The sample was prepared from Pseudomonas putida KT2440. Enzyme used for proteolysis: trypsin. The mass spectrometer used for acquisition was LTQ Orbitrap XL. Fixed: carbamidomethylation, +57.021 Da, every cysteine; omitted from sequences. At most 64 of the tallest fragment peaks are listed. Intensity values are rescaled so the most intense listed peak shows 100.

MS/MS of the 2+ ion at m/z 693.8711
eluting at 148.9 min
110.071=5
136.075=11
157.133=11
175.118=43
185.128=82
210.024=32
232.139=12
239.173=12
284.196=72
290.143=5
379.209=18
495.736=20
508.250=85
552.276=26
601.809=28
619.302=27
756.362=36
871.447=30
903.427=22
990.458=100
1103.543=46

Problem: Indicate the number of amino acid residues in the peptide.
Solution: Number of residues: 12.

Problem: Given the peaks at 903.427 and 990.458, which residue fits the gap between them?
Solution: It works out to 87.031, which fits serine (S) (residue mass 87.032).

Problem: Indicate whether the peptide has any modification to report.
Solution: No reportable modification.

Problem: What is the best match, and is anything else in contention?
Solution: LAVISFHSLEDR (confidence 0.99)

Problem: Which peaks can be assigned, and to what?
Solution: 990.458 y8+; 185.128 b2+; 284.196 b3+; 1103.543 y9+; 175.118 y1+; 756.362 y6+; 601.809 y10++; 619.302 y5+; 552.276 y9++; 903.427 y7+; 495.736 y8++; 157.133 a2+; 110.071 immonium H; 290.143 y2+